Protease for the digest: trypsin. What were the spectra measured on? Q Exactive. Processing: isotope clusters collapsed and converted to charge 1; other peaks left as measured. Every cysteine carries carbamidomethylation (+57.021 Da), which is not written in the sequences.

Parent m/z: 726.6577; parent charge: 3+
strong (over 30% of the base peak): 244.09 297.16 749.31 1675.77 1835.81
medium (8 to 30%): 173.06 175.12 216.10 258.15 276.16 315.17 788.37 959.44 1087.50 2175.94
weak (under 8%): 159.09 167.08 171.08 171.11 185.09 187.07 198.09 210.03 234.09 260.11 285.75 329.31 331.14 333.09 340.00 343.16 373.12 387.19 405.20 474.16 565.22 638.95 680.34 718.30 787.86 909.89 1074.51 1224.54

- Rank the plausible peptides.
  GDAVCTESGWRPLPSCEEK 99%

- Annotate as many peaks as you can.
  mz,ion
159.09,imm. W
167.08,PS-H2O internal
171.11,AV internal
173.06,b2+
185.09,PS internal
187.07,DA internal
216.10,a3+
244.09,b3+
258.15,y2-H2O+
260.11,VC internal
276.16,y2+
315.17,a4+
331.14,AVC internal
343.16,b4+
387.19,y3-H2O+
405.20,y3+
565.22,y4+
749.31,y6+
787.86,y13++
909.89,y15-NH3++
959.44,y8+
1675.77,y14+
1835.81,y15+

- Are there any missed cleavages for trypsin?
  None were missed.

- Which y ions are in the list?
  y2, y3, y4, y6, y8, y13, y14 and y15.

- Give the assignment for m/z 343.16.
  m/z 343.16: b4+, the first 4 residues (GDAV), charge 1+.

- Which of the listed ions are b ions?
  b2, b3 and b4.